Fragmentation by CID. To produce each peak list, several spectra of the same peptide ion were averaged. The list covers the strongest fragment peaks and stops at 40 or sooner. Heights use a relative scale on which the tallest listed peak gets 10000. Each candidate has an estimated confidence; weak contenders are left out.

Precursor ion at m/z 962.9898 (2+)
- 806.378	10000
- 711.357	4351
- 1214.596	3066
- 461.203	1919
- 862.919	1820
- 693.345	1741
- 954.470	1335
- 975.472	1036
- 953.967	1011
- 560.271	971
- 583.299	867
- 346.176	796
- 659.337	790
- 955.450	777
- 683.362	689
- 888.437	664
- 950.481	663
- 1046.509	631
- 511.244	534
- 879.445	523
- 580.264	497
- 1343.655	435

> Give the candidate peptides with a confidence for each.
LSLPGDGAPAASTQVVN(+0.98)GGGR
P(correct): 99%

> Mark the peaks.
806.378 = y18++, 711.357 = b8, 1214.596 = y13, 461.203 = y5, 862.919 = y19++, 693.345 = b8-H2O, 954.470 = precursor-NH3++, 975.472 = y10, 953.967 = precursor-H2O++, 560.271 = y6, 583.299 = b6, 346.176 = y4, 659.337 = y7, 683.362 = a8, 888.437 = y9, 950.481 = b11, 1046.509 = y11, 879.445 = b10

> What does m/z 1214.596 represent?
m/z 1214.596: y13, the last 13 residues (PAASTQVVNGGGR), charge 1+.